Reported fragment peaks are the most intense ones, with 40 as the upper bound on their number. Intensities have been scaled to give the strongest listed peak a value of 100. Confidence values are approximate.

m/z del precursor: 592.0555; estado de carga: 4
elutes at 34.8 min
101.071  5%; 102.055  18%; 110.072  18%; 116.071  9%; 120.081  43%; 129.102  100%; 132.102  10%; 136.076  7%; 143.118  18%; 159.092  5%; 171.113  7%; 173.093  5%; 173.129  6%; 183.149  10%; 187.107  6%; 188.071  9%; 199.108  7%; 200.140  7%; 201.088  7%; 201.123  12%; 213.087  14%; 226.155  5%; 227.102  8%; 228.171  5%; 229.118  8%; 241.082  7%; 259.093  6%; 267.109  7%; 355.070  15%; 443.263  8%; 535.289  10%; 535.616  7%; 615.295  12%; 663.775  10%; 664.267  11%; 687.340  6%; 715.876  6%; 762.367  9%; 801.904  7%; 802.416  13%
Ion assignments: imm. E 102.06, imm. H 110.07, imm. F 120.08, y1 132.10, b2 228.17, y14^3 535.29, b5 615.30, b6 762.37, y14^2 802.42
Match: KVEEEFPDLSKHNNHMAKVL
Confidence in the match: uncertain, 60%
Lower-ranked matches: anything else (uncertain, 40%)

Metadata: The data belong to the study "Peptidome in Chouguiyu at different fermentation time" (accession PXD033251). The biological source of the sample is Siniperca chuatsi. Recorded for this sample: material: fermented fish (Chouguiyu); treatment: spontaneous fermentation; time: 8 days fermentation; extract: peptide extract (0.01 M HCl, ethanol deproteinised). Protease: none. Acquisition: HCD on Q Exactive HF.